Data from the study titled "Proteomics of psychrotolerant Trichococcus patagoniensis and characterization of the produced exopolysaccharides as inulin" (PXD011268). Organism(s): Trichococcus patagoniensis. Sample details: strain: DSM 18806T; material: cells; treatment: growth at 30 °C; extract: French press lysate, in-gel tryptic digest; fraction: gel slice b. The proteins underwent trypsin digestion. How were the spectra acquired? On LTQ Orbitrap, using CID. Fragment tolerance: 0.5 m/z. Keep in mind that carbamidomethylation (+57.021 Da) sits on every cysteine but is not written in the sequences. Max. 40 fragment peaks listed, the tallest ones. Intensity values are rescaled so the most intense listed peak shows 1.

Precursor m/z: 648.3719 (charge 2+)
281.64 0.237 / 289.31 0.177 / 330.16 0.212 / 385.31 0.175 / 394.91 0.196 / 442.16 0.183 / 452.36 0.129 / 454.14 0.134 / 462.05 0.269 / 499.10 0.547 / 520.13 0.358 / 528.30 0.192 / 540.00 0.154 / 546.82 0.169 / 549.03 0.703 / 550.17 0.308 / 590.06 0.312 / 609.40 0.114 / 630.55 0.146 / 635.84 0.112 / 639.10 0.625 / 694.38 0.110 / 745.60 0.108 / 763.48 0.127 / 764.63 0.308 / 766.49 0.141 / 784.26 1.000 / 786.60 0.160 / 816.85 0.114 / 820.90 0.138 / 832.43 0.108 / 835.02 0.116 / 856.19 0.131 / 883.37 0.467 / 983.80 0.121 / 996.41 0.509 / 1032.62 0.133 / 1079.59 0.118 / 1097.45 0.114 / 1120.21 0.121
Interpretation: VVTIVGHGADTVK
Posterior probability: 0.99
Formula: C57H98N16O18
Calculated mass: 1294.7245 Da
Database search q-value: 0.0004
Source protein: Bifunctional protein GlmU (glmU, A0A2T5IPB8)
Protein positions: 49-61
Taxon: Trichococcus patagoniensis
Residues the ladder does not order: G6-H7, G8-A9, D10-K13
Assignments: 330.16 is y3-NH3; 442.16 is y9(2+); 462.05 is y4; 499.10 is y10(2+); 549.03 is y11(2+); 590.06 is y6; 639.10 is parent-H2O(2+); 784.26 is y8; 883.37 is y9; 996.41 is y10; 1097.45 is y11